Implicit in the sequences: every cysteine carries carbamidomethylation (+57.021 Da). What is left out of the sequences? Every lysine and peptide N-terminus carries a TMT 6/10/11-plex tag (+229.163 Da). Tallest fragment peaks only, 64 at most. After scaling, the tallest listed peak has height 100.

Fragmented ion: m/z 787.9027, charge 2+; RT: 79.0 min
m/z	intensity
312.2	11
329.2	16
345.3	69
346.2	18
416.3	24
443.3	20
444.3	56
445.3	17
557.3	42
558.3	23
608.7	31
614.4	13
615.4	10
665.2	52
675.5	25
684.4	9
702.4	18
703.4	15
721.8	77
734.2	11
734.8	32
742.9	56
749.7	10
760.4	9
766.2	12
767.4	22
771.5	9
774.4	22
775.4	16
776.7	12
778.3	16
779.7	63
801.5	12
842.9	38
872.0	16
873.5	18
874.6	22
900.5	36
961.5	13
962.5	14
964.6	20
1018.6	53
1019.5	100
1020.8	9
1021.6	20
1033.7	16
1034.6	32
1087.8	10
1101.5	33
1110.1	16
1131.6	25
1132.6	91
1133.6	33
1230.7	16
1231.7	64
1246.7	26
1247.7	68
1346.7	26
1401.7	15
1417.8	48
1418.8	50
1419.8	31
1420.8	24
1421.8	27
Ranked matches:
1. DVLGCVCVNPGR - confident, 99%
Modifications: only the fixed ones; Chemical formula: C62[13C]4H112N19[15N]O20S2; Monoisotopic mass: 1573.7908 Da; Precursor error: +0.0 ppm; Share of listed intensity explained: 33%; Bonds covered: 9 of 11; From protein: DNA polymerase alpha subunit B (POLA2, Q14181); Location: 550-561; Organism: Homo sapiens; Precursor neutral mass: 1573.791 Da
Explained peaks:
312.2	11	y3-NH3
329.2	16	y3
345.3	69	b1
346.2	18	none
416.3	24	a2
443.3	20	y4
444.3	56	b2
445.3	17	b2 13C
557.3	42	b3
558.3	23	none
608.7	31	none
614.4	13	b4
615.4	10	none
665.2	52	none
675.5	25	none
684.4	9	none
702.4	18	y6
703.4	15	none
721.8	77	none
734.2	11	none
734.8	32	none
742.9	56	none
749.7	10	none
760.4	9	none
766.2	12	none
767.4	22	none
771.5	9	none
774.4	22	b5
775.4	16	none
776.7	12	none
778.3	16	none
779.7	63	none
801.5	12	y7
842.9	38	none
872.0	16	none
873.5	18	b6
874.6	22	none
900.5	36	none
961.5	13	y8
962.5	14	none
964.6	20	none
1018.6	53	y9
1019.5	100	none
1020.8	9	none
1021.6	20	none
1033.7	16	b7
1034.6	32	none
1087.8	10	none
1101.5	33	none
1110.1	16	none
1131.6	25	y10
1132.6	91	b8
1133.6	33	b8 13C
1230.7	16	y11
1231.7	64	none
1246.7	26	b9
1247.7	68	none
1346.7	26	none
1401.7	15	none
1417.8	48	none
1418.8	50	none
1419.8	31	none
1420.8	24	none
1421.8	27	none

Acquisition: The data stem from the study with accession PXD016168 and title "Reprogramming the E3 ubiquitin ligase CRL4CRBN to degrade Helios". This one is from Homo sapiens. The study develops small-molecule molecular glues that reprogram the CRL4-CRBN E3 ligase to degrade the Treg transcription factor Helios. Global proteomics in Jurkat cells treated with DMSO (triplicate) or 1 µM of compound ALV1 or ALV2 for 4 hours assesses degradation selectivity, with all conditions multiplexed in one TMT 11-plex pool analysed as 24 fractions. Recorded for this sample: run type: fraction series; strain: Jurkat; material: cells; health: T-cell acute lymphoblastic leukemia cell line; time: 4 hours; tmt channels: vehicle (DMSO) x3, ALV1 1 µM, ALV2 1 µM; fraction: 15. Digest: trypsin. Fragmentation by CID; spectra measured on Orbitrap Fusion Lumos. Fragments were measured at unit resolution, so match them within 0.5 m/z.